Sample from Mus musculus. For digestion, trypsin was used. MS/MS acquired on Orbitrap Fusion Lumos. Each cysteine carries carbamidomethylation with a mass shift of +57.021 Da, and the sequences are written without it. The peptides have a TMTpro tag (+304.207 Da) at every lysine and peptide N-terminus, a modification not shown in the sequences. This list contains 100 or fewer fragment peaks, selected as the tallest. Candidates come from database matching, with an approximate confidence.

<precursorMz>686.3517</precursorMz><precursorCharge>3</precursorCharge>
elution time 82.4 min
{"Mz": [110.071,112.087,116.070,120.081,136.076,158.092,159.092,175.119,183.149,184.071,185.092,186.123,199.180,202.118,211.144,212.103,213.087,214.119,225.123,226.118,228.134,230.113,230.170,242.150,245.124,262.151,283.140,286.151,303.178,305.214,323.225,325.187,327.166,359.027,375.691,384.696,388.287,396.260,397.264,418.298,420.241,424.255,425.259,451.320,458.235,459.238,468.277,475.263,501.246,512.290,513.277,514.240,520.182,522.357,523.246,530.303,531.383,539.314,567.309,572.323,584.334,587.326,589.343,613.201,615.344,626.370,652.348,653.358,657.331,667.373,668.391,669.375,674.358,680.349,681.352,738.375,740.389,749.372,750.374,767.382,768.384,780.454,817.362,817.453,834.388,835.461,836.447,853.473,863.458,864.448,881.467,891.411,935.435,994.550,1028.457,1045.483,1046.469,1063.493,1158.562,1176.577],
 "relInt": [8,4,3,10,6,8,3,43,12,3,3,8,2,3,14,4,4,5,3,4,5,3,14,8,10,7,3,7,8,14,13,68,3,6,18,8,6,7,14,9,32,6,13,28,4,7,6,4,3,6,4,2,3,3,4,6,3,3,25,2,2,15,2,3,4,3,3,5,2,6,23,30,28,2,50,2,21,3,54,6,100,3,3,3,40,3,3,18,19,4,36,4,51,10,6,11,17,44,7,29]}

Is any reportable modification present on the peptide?
No, there is none to report.

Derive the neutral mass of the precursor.
Result 2056.033 Da; calc: (m/z − 1.00728) × 3.

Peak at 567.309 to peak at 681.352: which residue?
The step is 114.043; asparagine (N) has residue mass 114.043 and matches it.

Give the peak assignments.
175.119 y1, 303.178 y2, 530.303 y4, 587.326 y5, 674.358 y6, 834.388 y7, 935.435 y8, 1063.493 y9, 1176.577 y10, 420.241 b1, 567.309 b2, 681.352 b3, 768.384 b4, 881.467 b5, 994.550 b6, 158.092 y1-NH3, 286.151 y2-NH3, 512.290 y4-H2O, 513.277 y4-NH3, 657.331 y6-NH3, 817.362 y7-NH3, 1045.483 y9-H2O, 1046.469 y9-NH3, 523.246 y9-H2O²⁺, 1158.562 y10-H2O, 750.374 b4-H2O, 863.458 b5-H2O, 864.448 b5-NH3, 539.314 a2, 653.358 a3, 740.389 a4, 853.473 a5, 680.349 p-H2O³⁺, 202.118 internal QT-CO, 212.103 internal QT-H2O, 228.134 internal NI, 230.113 internal QT, 242.150 internal IQ, 112.087 R-NH3 immonium, 120.081 F immonium, 305.214 whole tag

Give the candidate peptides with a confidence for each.
- DFNSIIQTCSGNIQR (99%)

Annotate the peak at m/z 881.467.
Ion b5 is the peak at m/z 881.467: the first 5 residues (DFNSI), charge 1+.